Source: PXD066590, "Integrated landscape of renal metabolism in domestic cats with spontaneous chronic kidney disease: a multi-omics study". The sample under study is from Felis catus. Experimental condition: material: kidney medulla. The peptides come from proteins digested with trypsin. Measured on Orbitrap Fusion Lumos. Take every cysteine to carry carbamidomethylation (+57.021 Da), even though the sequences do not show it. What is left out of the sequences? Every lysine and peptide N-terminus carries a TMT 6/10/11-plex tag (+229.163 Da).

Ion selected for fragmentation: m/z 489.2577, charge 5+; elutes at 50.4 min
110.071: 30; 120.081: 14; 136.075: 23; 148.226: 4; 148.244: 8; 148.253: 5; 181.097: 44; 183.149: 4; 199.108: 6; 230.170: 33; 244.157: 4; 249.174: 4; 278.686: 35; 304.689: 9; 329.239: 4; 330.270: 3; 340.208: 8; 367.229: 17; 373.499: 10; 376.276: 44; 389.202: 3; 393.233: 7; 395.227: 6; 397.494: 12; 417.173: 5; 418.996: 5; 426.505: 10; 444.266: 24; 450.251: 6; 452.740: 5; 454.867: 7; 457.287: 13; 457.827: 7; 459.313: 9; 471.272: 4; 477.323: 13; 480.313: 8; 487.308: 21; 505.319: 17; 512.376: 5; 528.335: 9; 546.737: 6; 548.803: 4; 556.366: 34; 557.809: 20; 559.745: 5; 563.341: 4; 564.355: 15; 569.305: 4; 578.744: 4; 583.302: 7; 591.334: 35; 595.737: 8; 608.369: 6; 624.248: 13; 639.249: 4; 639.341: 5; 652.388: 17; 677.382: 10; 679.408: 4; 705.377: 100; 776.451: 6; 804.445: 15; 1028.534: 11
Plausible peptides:
1. HLQAYGEHYPLDHFEK (confidence 0.99)
Molecular formula: C108[13C]8H166N26[15N]2O30; Mass error: -0.5 ppm; Explained intensity: 38%; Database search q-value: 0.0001; Source protein: 2-oxoisovalerate dehydrogenase subunit alpha (TMEM91, A0ABI7XAC1); Protein's organism: Felis catus; Measured neutral mass: 2441.252 Da; Order not shown by the fragments: Y5-G6, P10-L11
Peak identities:
110.071,immonium H
120.081,immonium F
136.075,immonium Y
230.170,intact tag
244.157,y2-18^2
304.689,b3^2
340.208,b4^2
367.229,b1
376.276,y1
389.202,b8^3
395.227,y4^2
450.251,b6^2
452.740,y5^2
480.313,b2
487.308,y2-18
505.319,y2
548.803,y7-18^2
557.809,y7^2
583.302,b8^2
608.369,b3
639.341,y8^2
652.388,y3
679.408,b4
1028.534,b7